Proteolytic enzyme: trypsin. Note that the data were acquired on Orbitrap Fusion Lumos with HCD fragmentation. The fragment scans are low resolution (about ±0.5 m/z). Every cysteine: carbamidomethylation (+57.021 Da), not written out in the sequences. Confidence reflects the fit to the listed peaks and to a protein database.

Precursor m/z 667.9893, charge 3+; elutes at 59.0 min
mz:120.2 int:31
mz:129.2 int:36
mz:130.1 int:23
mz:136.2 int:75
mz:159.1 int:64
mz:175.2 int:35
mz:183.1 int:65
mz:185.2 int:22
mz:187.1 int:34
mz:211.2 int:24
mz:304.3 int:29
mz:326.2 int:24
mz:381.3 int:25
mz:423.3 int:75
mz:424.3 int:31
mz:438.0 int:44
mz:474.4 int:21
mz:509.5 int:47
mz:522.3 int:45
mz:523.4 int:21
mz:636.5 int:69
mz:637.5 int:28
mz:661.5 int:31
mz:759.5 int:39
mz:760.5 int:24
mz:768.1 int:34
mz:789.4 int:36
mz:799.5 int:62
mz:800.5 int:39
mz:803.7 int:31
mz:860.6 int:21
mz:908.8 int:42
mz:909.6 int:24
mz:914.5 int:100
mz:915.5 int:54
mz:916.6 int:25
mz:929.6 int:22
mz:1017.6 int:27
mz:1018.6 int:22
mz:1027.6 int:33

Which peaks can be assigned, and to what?
914.5 [y7]; 136.2 [Imm-Y]; 423.3 [y3]; 636.5 [y5]; 159.1 [a2]; 799.5 [y6]; 915.5 [y7 M+1]; 522.3 [y4]; 908.8 [y15(2+)]; 800.5 [y6 M+1]; 175.2 [y1]; 187.1 [b2]; 1027.6 [y8]; 803.7 [y13(2+)]; 120.2 [Imm-F]; 637.5 [y5 M+1]; 523.4 [y4 M+1]

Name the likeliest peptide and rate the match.
DAPIDKDGYLDYNVFTR
Estimated probability: 99%
Other contenders: none

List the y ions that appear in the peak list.
y1, y3, y4, y5, y6, y7, y8, y13 and y15.

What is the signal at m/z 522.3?
It is y4 at m/z 522.3: the last 4 residues (VFTR), charge 1+.